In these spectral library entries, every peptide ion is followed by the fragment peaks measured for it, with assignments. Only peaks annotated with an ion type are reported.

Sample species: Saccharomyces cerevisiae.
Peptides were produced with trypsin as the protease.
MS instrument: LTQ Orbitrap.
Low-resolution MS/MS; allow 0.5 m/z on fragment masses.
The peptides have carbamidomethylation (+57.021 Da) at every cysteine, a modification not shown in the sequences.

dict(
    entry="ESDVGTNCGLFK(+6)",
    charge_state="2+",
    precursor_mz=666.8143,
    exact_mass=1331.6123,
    mass=np.array([314.19, 332.16, 403.19, 413.14, 431.25, 470.38, 488.15, 501.25, 558.94, 571.37, 744.55, 845.52, 884.43, 902.49, 1001.57, 1186.60]),
    i=np.array([5, 3, 4, 14, 5, 9, 3, 5, 3, 7, 18, 15, 12, 100, 9, 3]),
    assignment=["b3-H2O+", "b3+", "a4+", "b4-H2O+", "b4+", "y4+", "b5+", "y9++", "y10++", "b6-H2O+", "y6+", "y7+", "y8-H2O+", "y8+", "y9+", "y11-NH3+"]
)
Match confidence: 99%

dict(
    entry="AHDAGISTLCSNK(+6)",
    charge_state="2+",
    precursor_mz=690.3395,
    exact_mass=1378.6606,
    mass=np.array([209.22, 306.11, 324.15, 395.22, 452.32, 565.35, 566.43, 634.29, 652.30, 654.98, 681.26, 728.54, 729.69, 753.46, 815.45, 816.53, 928.51, 929.41, 985.59, 1056.52, 1057.48, 1153.59, 1171.46]),
    i=np.array([16, 13, 19, 14, 12, 45, 10, 6, 11, 33, 35, 13, 4, 6, 78, 13, 17, 5, 35, 36, 10, 7, 100]),
    assignment=["b2+", "b3-H2O+", "b3+", "b4+", "b5+", "b6+", "b6+ 13C", "b7-H2O+", "b7+", "y12++", "parent-H2O++", "y6+", "y6+ 13C", "b8+", "y7+", "y7+ 13C", "y8+", "y8+ 13C", "y9+", "y10+", "y10+ 13C", "y11-H2O+", "y11+"]
)
Match confidence: 99%